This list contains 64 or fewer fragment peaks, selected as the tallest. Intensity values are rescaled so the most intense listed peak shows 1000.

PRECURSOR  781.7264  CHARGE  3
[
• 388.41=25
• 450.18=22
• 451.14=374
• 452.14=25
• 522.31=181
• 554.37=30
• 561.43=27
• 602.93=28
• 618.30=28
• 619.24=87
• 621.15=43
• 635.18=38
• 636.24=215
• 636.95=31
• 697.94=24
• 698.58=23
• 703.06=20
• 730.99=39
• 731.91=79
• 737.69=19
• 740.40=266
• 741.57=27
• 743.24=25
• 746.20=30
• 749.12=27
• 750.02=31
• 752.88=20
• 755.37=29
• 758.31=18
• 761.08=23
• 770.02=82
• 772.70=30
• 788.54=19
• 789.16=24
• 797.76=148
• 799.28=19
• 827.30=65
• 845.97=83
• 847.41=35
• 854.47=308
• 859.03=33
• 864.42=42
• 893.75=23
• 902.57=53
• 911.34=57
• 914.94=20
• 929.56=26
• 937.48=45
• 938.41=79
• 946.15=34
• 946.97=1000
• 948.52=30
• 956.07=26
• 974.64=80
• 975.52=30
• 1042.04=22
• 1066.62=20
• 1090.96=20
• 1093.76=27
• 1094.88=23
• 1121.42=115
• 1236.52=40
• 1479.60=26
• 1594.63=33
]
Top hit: (+304.21)-YTEEFFDNEDLNAK(+304.21) - 0.99
Modified residues: an iTRAQ 8-plex tag on the N-terminus and an iTRAQ 8-plex tag on K14
Chemical formula: C91[13C]14H155N23[15N]2O35
Bond coverage: 8 of 13
Protein: Alpha-1,2-mannosyltransferase MNN2 (MNN2, P38069)
Location: 479-492
Order taken from the database: Y1-E4, N8-E9
Identified fragments: 451.14 -> y1 | 522.31 -> y2 | 636.24 -> y3 | 864.42 -> y5 | 554.37 -> y7²⁺ | 827.30 -> b4 | 1121.42 -> b6 | 1236.52 -> b7 | 1479.60 -> b9 | 740.40 -> b9²⁺ | 1594.63 -> b10 | 797.76 -> b10²⁺ | 854.47 -> b11²⁺ | 911.34 -> b12²⁺ | 946.97 -> b13²⁺ | 618.30 -> y3-H2O | 847.41 -> y5-NH3 | 619.24 -> y3-NH3 or b7²⁺ | 452.14 -> y1 13C

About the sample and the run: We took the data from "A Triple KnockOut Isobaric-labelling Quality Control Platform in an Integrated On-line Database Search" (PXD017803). The sample was obtained from Saccharomyces cerevisiae. Yeast digests labelled with TMTpro following the SL-TMT protocol; analysed on Orbitrap Fusion/Fusion Lumos by real-time search SPS-MS3 or high-resolution MS2. Proteins were cut into peptides with trypsin. Fragment ions were generated by CID. Low-resolution MS/MS; allow 0.5 m/z on fragment masses.